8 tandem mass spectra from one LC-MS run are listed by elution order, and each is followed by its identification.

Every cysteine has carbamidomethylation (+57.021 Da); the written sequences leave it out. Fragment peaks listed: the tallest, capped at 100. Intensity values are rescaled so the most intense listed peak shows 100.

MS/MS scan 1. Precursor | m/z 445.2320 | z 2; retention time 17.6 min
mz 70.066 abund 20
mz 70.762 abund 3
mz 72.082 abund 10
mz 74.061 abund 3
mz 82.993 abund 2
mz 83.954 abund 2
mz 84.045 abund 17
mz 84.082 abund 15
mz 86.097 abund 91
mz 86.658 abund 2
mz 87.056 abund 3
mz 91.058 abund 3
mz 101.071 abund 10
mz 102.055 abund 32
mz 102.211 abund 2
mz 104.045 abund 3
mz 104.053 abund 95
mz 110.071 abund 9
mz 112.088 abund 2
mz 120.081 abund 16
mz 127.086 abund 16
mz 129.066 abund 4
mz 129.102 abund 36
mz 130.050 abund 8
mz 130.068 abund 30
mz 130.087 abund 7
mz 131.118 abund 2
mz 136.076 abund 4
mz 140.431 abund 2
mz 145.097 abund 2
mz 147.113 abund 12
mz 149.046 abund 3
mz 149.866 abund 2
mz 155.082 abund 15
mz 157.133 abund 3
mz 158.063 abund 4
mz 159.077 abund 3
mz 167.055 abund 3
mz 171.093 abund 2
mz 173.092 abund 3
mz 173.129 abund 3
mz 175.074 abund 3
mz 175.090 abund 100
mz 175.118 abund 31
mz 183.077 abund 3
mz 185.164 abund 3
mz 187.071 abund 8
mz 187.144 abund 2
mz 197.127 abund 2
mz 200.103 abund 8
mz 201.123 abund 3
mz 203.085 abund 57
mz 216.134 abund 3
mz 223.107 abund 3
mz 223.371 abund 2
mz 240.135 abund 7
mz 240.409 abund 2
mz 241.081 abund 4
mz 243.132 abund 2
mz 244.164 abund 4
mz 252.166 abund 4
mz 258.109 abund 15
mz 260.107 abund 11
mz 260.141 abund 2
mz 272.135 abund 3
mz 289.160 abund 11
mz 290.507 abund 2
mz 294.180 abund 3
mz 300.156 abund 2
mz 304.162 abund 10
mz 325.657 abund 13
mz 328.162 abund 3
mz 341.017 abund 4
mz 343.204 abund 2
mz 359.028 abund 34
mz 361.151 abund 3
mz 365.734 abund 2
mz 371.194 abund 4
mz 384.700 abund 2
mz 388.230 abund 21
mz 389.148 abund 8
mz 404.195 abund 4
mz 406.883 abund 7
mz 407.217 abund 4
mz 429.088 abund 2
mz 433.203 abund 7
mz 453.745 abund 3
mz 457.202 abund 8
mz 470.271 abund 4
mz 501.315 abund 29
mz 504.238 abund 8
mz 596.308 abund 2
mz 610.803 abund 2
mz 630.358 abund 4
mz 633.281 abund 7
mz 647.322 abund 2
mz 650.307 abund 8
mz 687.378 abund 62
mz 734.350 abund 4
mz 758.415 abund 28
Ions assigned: y1 +R at 175.118, y2 +N at 289.160, y3 +V at 388.230, y4 +I at 501.315, y5 +E at 630.358, y6 +G at 687.378, y7 +A at 758.415, b2 +MA at 203.085, b3 +G at 260.107, b4 +E at 389.148, y2-NH3 at 272.135, y7-NH3 2+ at 371.194, a2 at 175.090, a4 at 361.151, int. AG-CO at 101.071, int. AG at 129.066, int. GE-CO at 159.077, int. GE at 187.071, int. EI at 243.132, int. AGE at 258.109, int. GEI at 300.156, immonium V at 72.082, immonium E-H2O at 84.045, immonium L/I at 86.097, immonium N at 87.056, immonium E at 102.055, immonium M at 104.053, immonium R-NH3 at 112.088
Sequence: MAGEIVNR, probability 99%
Modified residues: none
Formula: C36H64N12O12S
Measured neutral mass: 888.449 Da

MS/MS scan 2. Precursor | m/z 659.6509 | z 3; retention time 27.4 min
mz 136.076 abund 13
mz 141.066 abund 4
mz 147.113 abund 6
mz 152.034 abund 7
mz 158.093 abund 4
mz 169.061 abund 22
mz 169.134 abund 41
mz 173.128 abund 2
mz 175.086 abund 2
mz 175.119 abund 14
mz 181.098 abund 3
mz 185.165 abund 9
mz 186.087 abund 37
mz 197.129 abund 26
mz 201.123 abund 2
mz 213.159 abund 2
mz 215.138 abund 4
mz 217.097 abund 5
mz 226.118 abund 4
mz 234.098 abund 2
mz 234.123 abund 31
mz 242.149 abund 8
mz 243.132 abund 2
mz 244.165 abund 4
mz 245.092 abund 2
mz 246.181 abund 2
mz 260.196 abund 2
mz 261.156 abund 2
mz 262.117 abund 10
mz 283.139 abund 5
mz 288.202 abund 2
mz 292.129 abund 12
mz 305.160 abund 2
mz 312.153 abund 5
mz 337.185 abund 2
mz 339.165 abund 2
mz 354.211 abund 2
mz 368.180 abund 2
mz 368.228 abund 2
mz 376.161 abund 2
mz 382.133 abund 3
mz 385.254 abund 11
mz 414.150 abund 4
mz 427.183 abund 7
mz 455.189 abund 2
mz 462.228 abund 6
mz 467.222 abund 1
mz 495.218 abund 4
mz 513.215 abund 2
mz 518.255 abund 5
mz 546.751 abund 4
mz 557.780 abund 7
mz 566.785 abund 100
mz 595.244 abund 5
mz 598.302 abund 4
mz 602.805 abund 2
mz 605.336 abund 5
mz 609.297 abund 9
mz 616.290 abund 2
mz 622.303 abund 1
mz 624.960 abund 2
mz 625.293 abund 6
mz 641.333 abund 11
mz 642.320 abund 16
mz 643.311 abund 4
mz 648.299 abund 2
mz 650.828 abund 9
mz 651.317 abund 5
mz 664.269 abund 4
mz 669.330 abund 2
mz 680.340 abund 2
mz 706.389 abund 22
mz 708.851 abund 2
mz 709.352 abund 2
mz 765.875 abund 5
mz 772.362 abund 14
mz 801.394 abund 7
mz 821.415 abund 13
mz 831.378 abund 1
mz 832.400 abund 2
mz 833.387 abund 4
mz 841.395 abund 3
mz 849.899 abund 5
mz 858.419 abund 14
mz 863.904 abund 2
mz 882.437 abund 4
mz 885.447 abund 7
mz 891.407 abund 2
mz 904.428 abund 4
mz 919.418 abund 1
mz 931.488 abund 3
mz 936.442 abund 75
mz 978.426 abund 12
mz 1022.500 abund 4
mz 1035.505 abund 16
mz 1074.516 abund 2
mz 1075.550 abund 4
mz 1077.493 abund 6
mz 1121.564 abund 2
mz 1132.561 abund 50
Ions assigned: y1 +K at 147.113, y2 +N at 261.156, y5 +GGS at 462.228, y6 +F at 609.297, y7 +Y at 772.362, y8 +I at 885.447, y9 +H at 1022.500, y10 +V at 1121.564, y12 2+ +HT at 680.340, y13 2+ +G at 708.851, y14 2+ +N at 765.875, y15 2+ +A at 801.394, y16 2+ +N at 858.419, b2 +NF at 262.117, b3 +N at 376.161, b10 2+ at 546.751, y11-H2O 2+ at 602.805, b2-NH3 at 245.092, b16-H2O 2+ at 849.899, a2 at 234.123, immonium Y at 136.076, y13 2+ isotope at 709.352
Sequence: NFNANGHTVHIYFGGSNK, probability 99%
Modified residues: none
Formula: C88H125N27O26
Measured neutral mass: 1975.931 Da

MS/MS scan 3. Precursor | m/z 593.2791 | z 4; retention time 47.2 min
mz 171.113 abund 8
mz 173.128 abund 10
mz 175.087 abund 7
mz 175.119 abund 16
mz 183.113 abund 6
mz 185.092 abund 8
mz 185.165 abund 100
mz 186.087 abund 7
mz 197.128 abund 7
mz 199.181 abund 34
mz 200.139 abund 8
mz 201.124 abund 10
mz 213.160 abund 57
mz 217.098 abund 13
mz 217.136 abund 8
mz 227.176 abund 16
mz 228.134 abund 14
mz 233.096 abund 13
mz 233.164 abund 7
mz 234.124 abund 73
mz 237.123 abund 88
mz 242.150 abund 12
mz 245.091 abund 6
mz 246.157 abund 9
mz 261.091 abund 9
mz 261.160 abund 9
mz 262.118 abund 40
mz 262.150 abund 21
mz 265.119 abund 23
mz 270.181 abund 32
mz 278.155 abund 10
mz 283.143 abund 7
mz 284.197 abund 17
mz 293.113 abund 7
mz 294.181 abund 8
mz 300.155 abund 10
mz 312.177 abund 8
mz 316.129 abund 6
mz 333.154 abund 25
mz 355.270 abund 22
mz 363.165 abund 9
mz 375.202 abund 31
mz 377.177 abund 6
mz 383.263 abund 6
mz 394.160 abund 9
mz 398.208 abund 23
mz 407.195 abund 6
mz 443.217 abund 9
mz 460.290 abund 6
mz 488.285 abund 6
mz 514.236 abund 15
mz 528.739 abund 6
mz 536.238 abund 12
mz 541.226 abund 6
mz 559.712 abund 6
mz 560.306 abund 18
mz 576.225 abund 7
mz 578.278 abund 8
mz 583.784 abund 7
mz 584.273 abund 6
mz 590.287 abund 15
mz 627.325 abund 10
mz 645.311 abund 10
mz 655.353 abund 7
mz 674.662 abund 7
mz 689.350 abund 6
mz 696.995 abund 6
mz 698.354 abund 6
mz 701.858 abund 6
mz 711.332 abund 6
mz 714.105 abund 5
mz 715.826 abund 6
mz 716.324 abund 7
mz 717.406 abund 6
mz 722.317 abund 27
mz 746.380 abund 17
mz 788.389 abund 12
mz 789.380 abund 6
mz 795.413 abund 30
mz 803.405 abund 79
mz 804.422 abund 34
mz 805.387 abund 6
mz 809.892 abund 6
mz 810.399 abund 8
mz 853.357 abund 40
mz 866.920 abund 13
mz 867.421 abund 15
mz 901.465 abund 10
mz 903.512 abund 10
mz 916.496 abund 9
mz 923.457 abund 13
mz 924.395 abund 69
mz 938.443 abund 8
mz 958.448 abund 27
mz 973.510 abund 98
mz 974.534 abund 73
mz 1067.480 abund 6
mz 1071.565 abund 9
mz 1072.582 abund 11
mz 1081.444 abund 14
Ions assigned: y1 +R at 175.119, y2 +S at 262.150, y3 +D at 377.177, y4 +H at 514.236, y5 +L at 627.325, y6 +A at 698.354, y7 +P at 795.413, y7 2+ at 398.208, y11 2+ at 645.311, y12 2+ +L at 701.858, y14 2+ +SE at 809.892, y15 2+ +N at 866.920, y15 3+ at 578.278, y16 2+ +L at 923.457, b2 +TY at 265.119, b3 +E at 394.160, a2 at 237.123, y14 2+ isotope at 810.399, y15 2+ isotope at 867.421
Sequence: TYEMLNSELHDELPALHDSR, probability 99%
Modified residues: none
Formula: C101H156N28O36S
Measured neutral mass: 2369.087 Da
Further peaks fit a co-eluting peptide: LVGIGWGENIK (2+), giving b2 at 213.160, b3 at 270.181, b4 at 383.263, y5 at 560.306, y6 at 746.380, y7 at 803.405, y9 at 973.510, y10 at 1072.582

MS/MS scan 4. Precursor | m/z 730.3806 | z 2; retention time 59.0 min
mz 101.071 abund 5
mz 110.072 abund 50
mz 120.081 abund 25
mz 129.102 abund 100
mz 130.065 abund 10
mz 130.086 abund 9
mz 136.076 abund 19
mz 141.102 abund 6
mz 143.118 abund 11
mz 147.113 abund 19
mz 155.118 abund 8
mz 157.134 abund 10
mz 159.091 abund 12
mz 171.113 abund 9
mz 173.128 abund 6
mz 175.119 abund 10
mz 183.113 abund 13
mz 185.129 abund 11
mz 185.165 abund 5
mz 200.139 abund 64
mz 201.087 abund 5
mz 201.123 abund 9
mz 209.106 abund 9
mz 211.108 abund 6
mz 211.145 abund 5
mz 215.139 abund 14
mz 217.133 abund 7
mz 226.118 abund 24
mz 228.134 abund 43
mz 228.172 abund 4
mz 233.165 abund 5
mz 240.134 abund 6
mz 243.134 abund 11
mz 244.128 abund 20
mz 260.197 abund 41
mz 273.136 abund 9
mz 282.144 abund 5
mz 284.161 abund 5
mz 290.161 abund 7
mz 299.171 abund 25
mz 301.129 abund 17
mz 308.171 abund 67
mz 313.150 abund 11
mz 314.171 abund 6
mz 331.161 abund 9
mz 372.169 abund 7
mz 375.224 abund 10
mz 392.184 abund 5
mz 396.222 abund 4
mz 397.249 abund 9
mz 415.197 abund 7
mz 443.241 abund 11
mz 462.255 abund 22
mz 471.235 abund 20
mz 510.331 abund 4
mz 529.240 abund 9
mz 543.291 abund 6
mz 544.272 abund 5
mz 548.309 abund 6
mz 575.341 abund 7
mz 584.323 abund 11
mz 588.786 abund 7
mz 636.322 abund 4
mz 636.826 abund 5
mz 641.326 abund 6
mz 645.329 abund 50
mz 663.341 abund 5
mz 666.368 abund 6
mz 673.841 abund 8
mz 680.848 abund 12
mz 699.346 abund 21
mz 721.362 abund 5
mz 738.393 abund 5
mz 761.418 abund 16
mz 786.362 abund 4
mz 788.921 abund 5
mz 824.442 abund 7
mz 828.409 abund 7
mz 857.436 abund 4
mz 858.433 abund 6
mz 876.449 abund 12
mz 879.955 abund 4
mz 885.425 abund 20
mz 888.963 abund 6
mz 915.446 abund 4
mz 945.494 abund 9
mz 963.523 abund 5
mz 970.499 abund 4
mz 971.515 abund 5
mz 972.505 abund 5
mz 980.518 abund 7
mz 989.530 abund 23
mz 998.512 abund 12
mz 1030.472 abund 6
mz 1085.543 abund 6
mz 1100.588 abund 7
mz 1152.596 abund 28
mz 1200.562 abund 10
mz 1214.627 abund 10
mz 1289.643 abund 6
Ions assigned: y2 +KI at 260.197, y3 +D at 375.224, y4 +S at 462.255, y5 +L at 575.341, y6 +W at 761.418, y7 +D at 876.449, y8 +L at 989.530, y9 +Y at 1152.596, y10 +H at 1289.643, y10 2+ at 645.329, y11 2+ +A at 680.848, b2 +VA at 171.113, b3 +H at 308.171, b4 +Y at 471.235, b5 +L at 584.323, b6 +D at 699.346, b7 +W at 885.425, b8 +L at 998.512, b9 +S at 1085.543, b10 +D at 1200.562, y7-H2O at 858.433, y8-H2O at 971.515, y8-NH3 at 972.505, y10-H2O 2+ at 636.322, b3-H2O at 290.161, a2 at 143.118, a4 at 443.241, a7 at 857.436, int. LS-CO at 173.128, int. LS-H2O at 183.113, int. LS at 201.123, int. DK at 244.128, int. HY-CO at 273.136, int. HY at 301.129, int. SDK-H2O at 313.150, int. SDK at 331.161, int. AHY at 372.169, int. YLD at 392.184, int. LDW at 415.197, int. HYLD at 529.240, immonium H at 110.072, immonium Y at 136.076, immonium W at 159.091, y10-H2O 2+ isotope at 636.826
Sequence: VAHYLDWLSDKI, probability 95%
Modified residues: none
Formula: C69H102N16O19
Measured neutral mass: 1458.747 Da

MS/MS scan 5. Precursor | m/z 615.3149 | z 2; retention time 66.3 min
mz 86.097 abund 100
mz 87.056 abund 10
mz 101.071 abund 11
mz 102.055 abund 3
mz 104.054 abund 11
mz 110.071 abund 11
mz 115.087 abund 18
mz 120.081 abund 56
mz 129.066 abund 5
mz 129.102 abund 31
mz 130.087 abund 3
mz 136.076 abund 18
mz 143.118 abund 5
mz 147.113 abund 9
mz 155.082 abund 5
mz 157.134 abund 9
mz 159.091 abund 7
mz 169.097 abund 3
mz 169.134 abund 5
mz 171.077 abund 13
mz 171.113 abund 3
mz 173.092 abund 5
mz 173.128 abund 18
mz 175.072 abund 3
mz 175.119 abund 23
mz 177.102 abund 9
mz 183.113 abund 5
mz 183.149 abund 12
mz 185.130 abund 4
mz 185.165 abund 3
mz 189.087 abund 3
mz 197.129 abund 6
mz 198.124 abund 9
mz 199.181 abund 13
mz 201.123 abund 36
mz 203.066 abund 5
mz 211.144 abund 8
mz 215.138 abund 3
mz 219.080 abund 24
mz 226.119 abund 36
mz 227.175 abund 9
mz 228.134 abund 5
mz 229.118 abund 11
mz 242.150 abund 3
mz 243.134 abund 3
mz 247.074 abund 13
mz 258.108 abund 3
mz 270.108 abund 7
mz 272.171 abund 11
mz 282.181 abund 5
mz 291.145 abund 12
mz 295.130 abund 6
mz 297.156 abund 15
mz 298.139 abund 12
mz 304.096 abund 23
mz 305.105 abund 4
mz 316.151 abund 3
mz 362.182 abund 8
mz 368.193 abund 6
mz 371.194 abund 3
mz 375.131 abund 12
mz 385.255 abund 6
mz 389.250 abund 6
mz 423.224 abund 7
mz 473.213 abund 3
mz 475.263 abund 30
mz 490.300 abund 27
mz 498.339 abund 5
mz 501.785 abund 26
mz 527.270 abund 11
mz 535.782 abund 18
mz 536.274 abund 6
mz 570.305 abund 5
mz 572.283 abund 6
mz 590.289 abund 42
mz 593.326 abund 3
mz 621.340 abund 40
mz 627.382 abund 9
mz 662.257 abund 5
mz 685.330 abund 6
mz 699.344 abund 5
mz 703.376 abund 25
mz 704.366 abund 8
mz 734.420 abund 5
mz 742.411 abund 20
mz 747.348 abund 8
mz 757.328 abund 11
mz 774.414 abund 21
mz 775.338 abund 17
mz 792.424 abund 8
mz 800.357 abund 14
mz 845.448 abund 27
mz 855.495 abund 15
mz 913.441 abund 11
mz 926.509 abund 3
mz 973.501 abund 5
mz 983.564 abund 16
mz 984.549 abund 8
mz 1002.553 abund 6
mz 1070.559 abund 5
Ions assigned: y1 +R at 175.119, y2 +P at 272.171, y3 +L at 385.255, y4 +I at 498.339, y5 +E at 627.382, y6 +D at 742.411, y7 +I at 855.495, y9 +GA at 983.564, b2 +DM at 247.074, b3 +G at 304.096, b4 +A at 375.131, a2 at 219.080, int. GAI at 242.150, immonium L/I at 86.097, immonium E at 102.055, immonium M at 104.054
Sequence: DMGAIDEILPR, probability 99%
Modified residues: none
Formula: C52H88N14O18S
Measured neutral mass: 1228.615 Da

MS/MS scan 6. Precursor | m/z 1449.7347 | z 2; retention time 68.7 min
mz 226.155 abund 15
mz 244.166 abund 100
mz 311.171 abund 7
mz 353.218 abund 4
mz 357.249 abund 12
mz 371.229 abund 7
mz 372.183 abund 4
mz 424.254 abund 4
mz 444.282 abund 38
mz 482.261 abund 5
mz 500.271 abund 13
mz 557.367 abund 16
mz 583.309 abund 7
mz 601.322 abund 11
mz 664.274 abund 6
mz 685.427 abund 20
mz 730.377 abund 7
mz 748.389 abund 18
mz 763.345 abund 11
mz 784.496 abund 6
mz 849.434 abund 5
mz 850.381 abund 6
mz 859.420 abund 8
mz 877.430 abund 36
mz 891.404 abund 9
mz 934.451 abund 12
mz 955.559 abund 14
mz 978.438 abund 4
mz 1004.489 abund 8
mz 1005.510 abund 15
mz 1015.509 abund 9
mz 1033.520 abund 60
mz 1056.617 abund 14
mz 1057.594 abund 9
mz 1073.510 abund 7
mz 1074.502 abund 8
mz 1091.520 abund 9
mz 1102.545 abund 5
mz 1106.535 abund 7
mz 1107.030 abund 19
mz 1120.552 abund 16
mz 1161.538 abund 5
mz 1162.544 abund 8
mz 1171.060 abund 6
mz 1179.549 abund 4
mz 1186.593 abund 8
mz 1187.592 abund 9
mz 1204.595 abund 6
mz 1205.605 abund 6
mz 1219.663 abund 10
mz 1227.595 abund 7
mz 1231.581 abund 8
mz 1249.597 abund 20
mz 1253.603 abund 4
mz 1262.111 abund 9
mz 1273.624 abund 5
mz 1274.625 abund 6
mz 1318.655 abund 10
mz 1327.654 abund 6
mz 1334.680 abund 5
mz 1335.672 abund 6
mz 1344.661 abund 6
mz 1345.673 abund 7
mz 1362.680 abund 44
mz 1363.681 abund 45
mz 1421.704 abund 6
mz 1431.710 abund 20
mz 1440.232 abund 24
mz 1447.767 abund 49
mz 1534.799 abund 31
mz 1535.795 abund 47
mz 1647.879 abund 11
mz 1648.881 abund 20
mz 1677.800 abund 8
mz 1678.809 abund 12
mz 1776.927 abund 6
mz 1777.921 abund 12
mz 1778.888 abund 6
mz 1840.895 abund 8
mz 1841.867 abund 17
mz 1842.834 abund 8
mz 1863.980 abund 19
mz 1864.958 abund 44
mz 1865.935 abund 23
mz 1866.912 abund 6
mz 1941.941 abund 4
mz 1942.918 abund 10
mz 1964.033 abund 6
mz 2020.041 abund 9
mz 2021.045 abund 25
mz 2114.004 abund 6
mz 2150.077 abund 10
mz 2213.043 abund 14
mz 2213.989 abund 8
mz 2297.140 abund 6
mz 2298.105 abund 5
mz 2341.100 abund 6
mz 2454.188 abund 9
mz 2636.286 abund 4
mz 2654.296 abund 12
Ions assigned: y2 +PK at 244.166, y3 +I at 357.249, y4 +S at 444.282, y5 +I at 557.367, y6 +Q at 685.427, y7 +V at 784.496, y9 +GN at 955.559, y10 +T at 1056.617, y11 +Y at 1219.663, b3 +KLE at 371.229, b10 at 1106.535, b16 at 1842.834, y2-H2O at 226.155, b3-H2O at 353.218, b21-H2O 2+ at 1162.544
Sequence: KLEDTFEGVSELSPM[+15.9949]YTGNVQISIPK, probability 90%
Modified residues: oxidation on M15
Formula: C128H204N30O44S
Measured neutral mass: 2897.455 Da

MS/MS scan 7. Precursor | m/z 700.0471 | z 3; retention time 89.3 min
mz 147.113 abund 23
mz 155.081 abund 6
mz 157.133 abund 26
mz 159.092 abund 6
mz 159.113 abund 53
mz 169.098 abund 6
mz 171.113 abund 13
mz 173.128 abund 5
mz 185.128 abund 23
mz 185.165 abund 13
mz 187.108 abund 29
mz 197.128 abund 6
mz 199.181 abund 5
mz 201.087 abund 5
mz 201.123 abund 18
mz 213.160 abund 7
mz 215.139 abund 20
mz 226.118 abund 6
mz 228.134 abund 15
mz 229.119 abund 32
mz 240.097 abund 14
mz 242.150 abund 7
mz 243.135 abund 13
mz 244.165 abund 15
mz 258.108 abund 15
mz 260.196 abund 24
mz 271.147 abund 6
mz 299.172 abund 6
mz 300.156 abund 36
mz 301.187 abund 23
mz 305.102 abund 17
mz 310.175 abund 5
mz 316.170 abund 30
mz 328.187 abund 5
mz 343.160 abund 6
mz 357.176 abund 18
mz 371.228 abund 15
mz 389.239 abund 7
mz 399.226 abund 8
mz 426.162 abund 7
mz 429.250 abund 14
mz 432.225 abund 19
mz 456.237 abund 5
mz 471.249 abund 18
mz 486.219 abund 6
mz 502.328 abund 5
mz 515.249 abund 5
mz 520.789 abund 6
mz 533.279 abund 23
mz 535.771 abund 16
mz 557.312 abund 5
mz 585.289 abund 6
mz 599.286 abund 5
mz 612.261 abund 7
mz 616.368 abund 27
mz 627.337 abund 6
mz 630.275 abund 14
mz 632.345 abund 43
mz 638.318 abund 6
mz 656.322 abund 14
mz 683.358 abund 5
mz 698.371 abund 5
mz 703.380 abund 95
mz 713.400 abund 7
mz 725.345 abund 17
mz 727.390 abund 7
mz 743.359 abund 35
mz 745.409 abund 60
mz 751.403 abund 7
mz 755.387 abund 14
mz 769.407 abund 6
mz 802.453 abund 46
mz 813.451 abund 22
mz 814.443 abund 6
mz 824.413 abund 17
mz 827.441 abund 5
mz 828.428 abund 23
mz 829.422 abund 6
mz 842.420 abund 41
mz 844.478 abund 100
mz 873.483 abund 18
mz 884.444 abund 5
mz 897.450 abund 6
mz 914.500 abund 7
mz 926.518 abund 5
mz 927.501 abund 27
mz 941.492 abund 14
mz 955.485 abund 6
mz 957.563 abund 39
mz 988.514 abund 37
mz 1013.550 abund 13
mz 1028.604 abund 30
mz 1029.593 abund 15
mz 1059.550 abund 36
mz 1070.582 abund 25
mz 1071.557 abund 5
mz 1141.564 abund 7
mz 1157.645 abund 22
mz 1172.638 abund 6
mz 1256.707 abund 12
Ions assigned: y1 +K at 147.113, y2 +I at 260.196, y3 +E at 389.239, y4 +L at 502.328, y5 +N at 616.368, y6 +E at 745.409, y7 +V at 844.478, y8 +I at 957.563, y9 +A at 1028.604, y10 +E at 1157.645, y11 +V at 1256.707, b2 +SV at 187.108, b5 +EQA at 515.249, b6 +D at 630.275, b7 +L at 743.359, b8 +V at 842.420, b9 +V at 941.492, b11 +EA at 1141.564, y3-H2O at 371.228, y6-H2O at 727.390, y7-NH3 at 827.441, b2-H2O at 169.098, b6-H2O at 612.261, b7-H2O at 725.345, b8-H2O at 824.413, a2 at 159.113, int. ADL at 300.156, int. DLV at 328.187, int. VEN at 343.160, int. VEQ at 357.176, int. ADLV at 399.226, int. ENLE at 486.219
Sequence: SVEQADLVVEAIVENLEIK, probability 99%
Modified residues: none
Formula: C92H156N22O33
Measured neutral mass: 2097.119 Da

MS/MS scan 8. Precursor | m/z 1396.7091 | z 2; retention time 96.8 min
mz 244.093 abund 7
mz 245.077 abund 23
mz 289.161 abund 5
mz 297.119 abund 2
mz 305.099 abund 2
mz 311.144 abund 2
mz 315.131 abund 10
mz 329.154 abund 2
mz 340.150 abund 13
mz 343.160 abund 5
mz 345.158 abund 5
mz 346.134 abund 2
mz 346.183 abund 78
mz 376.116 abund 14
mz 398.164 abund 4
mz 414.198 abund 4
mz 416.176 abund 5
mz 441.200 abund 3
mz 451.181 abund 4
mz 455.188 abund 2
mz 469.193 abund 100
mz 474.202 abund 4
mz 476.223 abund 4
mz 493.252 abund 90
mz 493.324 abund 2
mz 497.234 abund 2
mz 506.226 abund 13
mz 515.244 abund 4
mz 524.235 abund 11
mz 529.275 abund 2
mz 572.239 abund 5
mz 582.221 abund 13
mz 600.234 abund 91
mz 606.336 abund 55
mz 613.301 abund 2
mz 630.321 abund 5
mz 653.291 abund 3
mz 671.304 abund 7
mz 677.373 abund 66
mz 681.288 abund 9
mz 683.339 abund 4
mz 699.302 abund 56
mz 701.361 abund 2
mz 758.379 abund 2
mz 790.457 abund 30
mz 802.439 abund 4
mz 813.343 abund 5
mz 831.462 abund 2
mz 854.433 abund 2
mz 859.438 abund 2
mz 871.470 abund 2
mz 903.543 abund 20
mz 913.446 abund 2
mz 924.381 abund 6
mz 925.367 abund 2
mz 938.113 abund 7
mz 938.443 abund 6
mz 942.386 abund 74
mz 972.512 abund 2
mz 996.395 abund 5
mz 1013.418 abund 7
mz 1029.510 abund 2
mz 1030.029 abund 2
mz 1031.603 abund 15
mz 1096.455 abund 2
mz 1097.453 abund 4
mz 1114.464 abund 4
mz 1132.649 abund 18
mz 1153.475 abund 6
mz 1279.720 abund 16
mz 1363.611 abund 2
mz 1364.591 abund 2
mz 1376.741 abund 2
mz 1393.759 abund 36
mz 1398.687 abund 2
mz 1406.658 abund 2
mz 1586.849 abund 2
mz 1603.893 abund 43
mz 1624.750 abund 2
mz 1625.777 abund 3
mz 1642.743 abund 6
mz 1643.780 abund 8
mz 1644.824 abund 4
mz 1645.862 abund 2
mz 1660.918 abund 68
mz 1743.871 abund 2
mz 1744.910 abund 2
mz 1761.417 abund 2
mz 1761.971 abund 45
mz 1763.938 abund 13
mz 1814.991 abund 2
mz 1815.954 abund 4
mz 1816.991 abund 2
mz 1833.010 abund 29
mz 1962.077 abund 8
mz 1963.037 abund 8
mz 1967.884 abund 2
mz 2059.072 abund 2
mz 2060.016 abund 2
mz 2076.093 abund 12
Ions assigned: y2 +NR at 289.161, y3 +G at 346.183, y4 +F at 493.252, y5 +L at 606.336, y6 +A at 677.373, y7 +L at 790.457, y8 +L at 903.543, y9 +Q at 1031.603, y10 +T at 1132.649, y11 +F at 1279.720, y12 +N at 1393.759, y14 +PI at 1603.893, y15 +G at 1660.918, y16 +T at 1761.971, y17 +A at 1833.010, y19 +NE at 2076.093, y3-NH3 at 329.154, y4-NH3 at 476.223, y12-NH3 at 1376.741, y17-H2O at 1814.991, y17-NH3 at 1815.954, y18-H2O 2+ at 972.512, y19-NH3 at 2059.072, y19-NH3 2+ at 1030.029, b3-H2O at 340.150, b4-H2O at 469.193, b5-H2O at 600.234, b6-H2O at 699.302, b7-H2O at 813.343, b8-H2O at 942.386, b9-H2O at 1013.418, b10-H2O at 1114.464, b15-H2O at 1642.743, int. NE at 244.093, int. DE at 245.077, int. NEA-H2O at 297.119, int. NEA at 315.131, int. VNE at 343.160, int. MVN at 345.158, int. DEM at 376.116, int. VNEA at 414.198, int. NEAT at 416.176, int. EMVN at 474.202, int. PINFTQ at 701.361
Sequence: ELDEMVNEATGPINFTQLLALFGNR, probability 90%
Modified residues: none
Formula: C123H194N32O40S
Measured neutral mass: 2791.404 Da

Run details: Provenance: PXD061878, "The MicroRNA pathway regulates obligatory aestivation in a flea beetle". The material is from Psylliodes chrysocephalus. The sample: material: whole body, adult females (pool of 4). The digest was prepared with trypsin. Instrument: Q Exactive, HCD.